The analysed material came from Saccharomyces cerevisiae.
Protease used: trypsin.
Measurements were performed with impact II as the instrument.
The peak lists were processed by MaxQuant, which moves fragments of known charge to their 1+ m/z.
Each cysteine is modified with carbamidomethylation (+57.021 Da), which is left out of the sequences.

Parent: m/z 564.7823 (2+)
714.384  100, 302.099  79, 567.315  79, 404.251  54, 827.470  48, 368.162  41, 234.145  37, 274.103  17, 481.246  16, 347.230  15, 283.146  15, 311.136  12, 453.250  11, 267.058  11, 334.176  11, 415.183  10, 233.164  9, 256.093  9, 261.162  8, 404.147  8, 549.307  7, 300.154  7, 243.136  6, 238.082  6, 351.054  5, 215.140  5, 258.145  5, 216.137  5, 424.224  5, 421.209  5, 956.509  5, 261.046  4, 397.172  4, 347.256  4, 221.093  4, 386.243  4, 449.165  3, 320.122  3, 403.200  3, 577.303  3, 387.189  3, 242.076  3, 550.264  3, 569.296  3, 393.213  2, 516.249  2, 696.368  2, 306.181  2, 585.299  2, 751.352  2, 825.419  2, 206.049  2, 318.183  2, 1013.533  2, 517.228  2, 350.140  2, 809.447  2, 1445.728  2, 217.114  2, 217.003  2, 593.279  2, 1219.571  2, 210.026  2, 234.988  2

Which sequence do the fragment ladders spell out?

A neutral mass of 1127.550 Da follows from the precursor at m/z 564.7823 with charge 2+.

y series, read from the C-terminus, starting from water plus a proton (19.018):
y2 234.145: +215.127 = maybe K + S; order not shown
y3 347.230: +113.085 = L/I
y4 404.251: +57.021 = G
y5 567.315: +163.064 = Y
y6 714.384: +147.069 = F
y7 827.470: +113.086 = L/I
y8 956.509: +129.039 = E
y9 1013.533: +57.024 = G
MH+ - last y ion: 115.02 = D

b-ion ladder, read starting at the N-terminus, from a single proton (1.007):
b? 302.099: +301.092 = maybe D + W; order not shown
b? 415.183: +113.084 = L/I

Putting the steps together: DGELFYGL[gap 215.127]. This is not a full sequence. I and L are not distinguished.

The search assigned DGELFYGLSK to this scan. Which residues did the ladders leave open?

- SK: calculated 215.127, observed 215.127
Its calculated mass is 1127.550 Da, and the precursor gives 1127.550.

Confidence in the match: 99%
Assigned peaks:
y2 234.145
y3 347.230
y4 404.251
y5 567.315
y6 714.384
y7 827.470
y8 956.509
y9 1013.533
b3 302.099
b4 415.183
y2-H2O 216.137
y4-H2O 386.243
y5-H2O 549.307
y6-H2O 696.368
b4-H2O 397.172
a3 274.103
a4 387.189
internal EL-CO 215.140
internal YG 221.093
internal LF-CO 233.164
internal EL 243.136
internal GLS 258.145
internal LF 261.162
internal GEL 300.154
internal YGL 334.176
internal FYG 368.162
internal YGLS 421.209
internal LFY 424.224
internal LFYG 481.246